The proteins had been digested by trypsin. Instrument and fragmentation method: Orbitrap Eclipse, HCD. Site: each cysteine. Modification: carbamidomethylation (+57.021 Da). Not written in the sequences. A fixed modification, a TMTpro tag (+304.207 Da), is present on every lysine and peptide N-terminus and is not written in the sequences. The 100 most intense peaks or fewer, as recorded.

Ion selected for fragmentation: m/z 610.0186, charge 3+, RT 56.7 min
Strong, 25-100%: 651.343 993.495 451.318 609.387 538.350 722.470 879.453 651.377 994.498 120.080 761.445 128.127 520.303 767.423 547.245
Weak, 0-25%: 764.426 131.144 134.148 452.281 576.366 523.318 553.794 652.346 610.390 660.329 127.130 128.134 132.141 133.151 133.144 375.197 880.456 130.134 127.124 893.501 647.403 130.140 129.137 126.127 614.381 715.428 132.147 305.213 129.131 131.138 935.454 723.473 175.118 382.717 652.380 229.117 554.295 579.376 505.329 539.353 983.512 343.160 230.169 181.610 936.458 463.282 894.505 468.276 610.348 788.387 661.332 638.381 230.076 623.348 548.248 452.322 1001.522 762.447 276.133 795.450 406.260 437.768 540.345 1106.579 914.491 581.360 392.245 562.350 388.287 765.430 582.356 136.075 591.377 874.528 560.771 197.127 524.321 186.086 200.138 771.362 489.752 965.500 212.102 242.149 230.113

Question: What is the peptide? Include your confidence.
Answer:
1. TGGMLDNILASK	0.99

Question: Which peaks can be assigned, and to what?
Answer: {"451.318": "y1+", "538.350": "y2+", "722.470": "y4+", "406.260": "b1+", "463.282": "b2+", "520.303": "b3+", "651.343": "b4+", "764.426": "b5+", "879.453": "b6+", "993.495": "b7+", "1106.579": "b8+", "591.377": "y3-H2O+", "623.348": "a4+", "965.500": "a7+", "343.160": "internal LDN", "305.213": "tag ion", "126.127": "reporter ion", "127.124": "reporter ion", "127.130": "reporter ion", "128.127": "reporter ion", "128.134": "reporter ion", "129.131": "reporter ion", "129.137": "reporter ion", "130.134": "reporter ion", "130.140": "reporter ion", "131.138": "reporter ion", "131.144": "reporter ion", "132.141": "reporter ion", "132.147": "reporter ion", "133.144": "reporter ion", "133.151": "reporter ion", "134.148": "reporter ion", "452.322": "y1+ M+1", "539.353": "y2+ M+1", "652.346": "b4+ M+1", "723.473": "y4+ M+1", "765.430": "b5+ M+1", "880.456": "b6+ M+1", "994.498": "b7+ M+1"}

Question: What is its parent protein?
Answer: ATP-citrate synthase (ACLY, P53396), residues 639 to 650.

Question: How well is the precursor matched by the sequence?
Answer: Computed m/z 610.0213, giving -4.5 ppm error.

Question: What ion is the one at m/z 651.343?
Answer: m/z 651.343 is identified as b4+, representing the first 4 residues (TGGM), charge 1+.

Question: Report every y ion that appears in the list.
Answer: y1, y2 and y4.